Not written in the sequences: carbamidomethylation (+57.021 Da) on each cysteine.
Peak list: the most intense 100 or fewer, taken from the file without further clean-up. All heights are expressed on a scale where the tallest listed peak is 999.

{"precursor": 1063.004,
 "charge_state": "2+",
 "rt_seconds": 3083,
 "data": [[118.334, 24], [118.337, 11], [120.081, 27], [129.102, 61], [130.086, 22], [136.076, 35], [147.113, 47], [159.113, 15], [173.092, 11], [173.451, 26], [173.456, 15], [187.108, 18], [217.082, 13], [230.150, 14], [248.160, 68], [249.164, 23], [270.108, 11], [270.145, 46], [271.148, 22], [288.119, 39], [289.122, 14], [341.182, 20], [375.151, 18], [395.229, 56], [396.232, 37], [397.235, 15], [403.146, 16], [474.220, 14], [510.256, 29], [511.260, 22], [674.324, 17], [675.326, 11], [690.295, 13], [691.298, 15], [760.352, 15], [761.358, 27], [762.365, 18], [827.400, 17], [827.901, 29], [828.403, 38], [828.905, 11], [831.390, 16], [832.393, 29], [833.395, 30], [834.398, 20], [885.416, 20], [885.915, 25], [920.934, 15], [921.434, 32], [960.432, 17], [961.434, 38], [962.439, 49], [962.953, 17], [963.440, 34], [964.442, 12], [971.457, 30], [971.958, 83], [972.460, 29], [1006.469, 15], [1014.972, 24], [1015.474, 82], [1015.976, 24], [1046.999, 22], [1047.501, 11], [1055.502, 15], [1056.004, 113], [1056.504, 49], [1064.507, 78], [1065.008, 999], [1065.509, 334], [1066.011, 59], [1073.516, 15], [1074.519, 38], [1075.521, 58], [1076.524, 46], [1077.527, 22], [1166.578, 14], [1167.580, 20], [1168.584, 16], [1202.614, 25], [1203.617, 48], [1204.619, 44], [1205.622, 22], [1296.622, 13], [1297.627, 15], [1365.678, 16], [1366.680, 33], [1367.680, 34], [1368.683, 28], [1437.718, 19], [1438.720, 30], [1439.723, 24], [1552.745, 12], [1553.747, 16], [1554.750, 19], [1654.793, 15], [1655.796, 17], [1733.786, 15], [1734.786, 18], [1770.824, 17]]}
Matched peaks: 147.113 y1 | 248.160 y2 | 395.229 y3 | 510.256 y4 | 760.352 y6 | 831.390 y7 | 960.432 y8 | 1073.516 y9 | 187.108 b2 | 474.220 b5 | 690.295 b7 | 129.102 y1-H2O | 130.086 y1-NH3 | 230.150 y2-H2O | 1055.502 y9-H2O | 961.434 y17-NH3++ | 270.145 b3-H2O | 341.182 b4-H2O | 674.324 b13-H2O++ | 159.113 a2 | 120.081 imm F | 136.076 imm Y | 249.164 y2 13C
Hits:
1. VSTADTDAYKIEASYDFTK: 0.99
Elemental formula: C94H141N21O35 | Theoretical neutral mass: 2123.9899 Da | Backbone bonds with an ion: 11 of 18 | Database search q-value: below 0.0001 | Source protein: Outer membrane porin (SMUL_0627, A0AA86ALN7) | Protein's organism: Sulfurospirillum multivorans | Order not fixed by the main ion series: V1-S2, T3-D5, T6-D7, A8-K10, S14-Y15

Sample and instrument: The study covers Sulfurospirillum multivorans and Sulfurospirillum cavolei NBRC 109482. Recorded for this sample: material: cells; extract: crude extract, short SDS gel cleanup. Digestion of the proteins employed trypsin. Data were collected with HCD fragmentation on Orbitrap Fusion.